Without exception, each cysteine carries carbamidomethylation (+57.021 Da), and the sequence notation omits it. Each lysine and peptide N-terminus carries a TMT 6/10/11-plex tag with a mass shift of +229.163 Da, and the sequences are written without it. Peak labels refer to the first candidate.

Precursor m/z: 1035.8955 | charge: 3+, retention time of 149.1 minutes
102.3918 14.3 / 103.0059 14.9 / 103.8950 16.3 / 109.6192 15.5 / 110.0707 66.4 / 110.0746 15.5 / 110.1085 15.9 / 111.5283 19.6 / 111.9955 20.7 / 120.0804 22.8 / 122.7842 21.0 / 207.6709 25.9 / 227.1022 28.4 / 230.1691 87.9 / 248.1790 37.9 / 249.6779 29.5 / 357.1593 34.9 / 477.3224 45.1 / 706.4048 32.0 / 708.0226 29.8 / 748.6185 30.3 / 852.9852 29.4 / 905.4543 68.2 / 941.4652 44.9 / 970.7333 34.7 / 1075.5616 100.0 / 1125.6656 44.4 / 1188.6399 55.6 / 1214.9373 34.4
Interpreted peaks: 110.0707 = immonium H; 120.0804 = immonium F; 230.1691 = whole tag; 357.1593 = int(PVC); 477.3224 = y2+; 905.4543 = b6+; 941.4652 = b15++; 1075.5616 = b8+; 1125.6656 = y8+; 1188.6399 = b9+
Candidates, best first: {"MQLDSTIGIHPVCAEVFTTLSVTK": "90%"}
Elemental formula: C132[13C]8H231N31[15N]2O41S2 | Calculated monoisotopic mass: 3104.6656 Da | Protein match: Thioredoxin reductase 1, cytoplasmic (TXNRD1, A0ABI7XWG7) | Residues: 628-651 | Precursor neutral mass: 3104.665 Da | Order not fixed by the main ion series: M1-T6, I7-G8, H10-E15, F17-V22, T23-K24

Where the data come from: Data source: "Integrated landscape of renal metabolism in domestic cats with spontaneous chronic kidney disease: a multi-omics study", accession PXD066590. Species: Felis catus. The proteins had been digested by trypsin. What were the spectra measured on? Orbitrap Fusion Lumos.